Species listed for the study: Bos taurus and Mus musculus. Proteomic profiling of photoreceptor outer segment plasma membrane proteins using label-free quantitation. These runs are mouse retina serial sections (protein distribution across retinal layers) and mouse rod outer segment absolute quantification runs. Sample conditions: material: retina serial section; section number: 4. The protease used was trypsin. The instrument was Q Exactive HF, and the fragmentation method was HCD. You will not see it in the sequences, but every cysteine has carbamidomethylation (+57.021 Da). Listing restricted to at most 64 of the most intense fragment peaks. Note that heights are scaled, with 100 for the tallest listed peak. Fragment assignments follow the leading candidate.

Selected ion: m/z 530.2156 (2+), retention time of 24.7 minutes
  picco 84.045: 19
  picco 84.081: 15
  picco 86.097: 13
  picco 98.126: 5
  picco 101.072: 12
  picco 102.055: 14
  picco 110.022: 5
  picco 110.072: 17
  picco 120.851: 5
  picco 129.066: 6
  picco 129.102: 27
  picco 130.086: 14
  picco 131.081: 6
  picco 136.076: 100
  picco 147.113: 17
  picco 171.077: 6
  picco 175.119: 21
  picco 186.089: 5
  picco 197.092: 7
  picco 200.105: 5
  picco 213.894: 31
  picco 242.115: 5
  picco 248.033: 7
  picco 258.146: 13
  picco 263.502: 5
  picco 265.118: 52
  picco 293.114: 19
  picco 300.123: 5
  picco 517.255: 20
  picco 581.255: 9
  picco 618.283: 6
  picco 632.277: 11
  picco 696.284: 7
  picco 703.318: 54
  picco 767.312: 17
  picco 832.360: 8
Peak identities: 175.119: y1 +R; 581.255: y4 +M(ox)CV; 696.284: y5 +D; 767.312: y6 +A; 293.114: b2 +YE; 517.255: y4-CH4SO; 703.318: y6-CH4SO; 832.360: y7-CH4SO; 265.118: a2; 84.045: imm(E-H2O); 102.055: imm(E); 136.076: imm(Y)
Top candidate: YEADM(ox)CVR - 98%
Modified residues: oxidation on M5; Formula: C42H66N12O16S2; Calculated monoisotopic mass: 1058.4161 Da; Mass error: +0.5 ppm; Matched intensity: 58%; Bonds covered: 4 of 7; Observed mass: 1058.417 Da